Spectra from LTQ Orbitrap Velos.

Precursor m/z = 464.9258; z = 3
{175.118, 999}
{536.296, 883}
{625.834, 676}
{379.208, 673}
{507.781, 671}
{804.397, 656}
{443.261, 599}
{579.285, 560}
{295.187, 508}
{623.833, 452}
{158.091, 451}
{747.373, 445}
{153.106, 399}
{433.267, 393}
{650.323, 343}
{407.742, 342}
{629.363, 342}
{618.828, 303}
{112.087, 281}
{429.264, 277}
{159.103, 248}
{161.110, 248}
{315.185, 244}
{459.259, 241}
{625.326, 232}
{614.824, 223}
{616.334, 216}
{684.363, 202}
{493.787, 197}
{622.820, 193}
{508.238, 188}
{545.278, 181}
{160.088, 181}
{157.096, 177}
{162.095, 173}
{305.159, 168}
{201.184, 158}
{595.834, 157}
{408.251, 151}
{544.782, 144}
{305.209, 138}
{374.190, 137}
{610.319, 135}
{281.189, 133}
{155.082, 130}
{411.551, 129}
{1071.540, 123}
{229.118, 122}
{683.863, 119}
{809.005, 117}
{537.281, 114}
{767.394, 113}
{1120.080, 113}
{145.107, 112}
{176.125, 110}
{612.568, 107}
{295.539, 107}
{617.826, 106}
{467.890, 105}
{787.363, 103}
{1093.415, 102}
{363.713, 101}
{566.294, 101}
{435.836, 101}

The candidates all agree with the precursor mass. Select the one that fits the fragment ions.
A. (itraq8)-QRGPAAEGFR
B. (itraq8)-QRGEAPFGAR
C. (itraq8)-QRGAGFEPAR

(itraq8)-QRGPAAEGFR, candidate A. b and y ions matched to peaks: 13 for A, 6 for B and 6 for C.

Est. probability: 99%
Annotation:
  175.118 y1+
  379.208 y3+
  579.285 y5+
  650.323 y6+
  747.373 y7+
  374.190 y7++
  804.397 y8+
  433.267 b1+
  295.187 b2++
  407.742 b5++
  443.261 b6++
  507.781 b7++
  536.296 b8++
  158.091 y1-NH3+
  305.159 y2-NH3+
  787.363 y8-NH3+
  629.363 b3-NH3+
  315.185 b3-NH3++
  363.713 b4-NH3++
  155.082 int(GP)
  112.087 imm(R-NH3)
  305.209 cleaved tag
  176.125 y1+ isotope
  408.251 b5++ isotope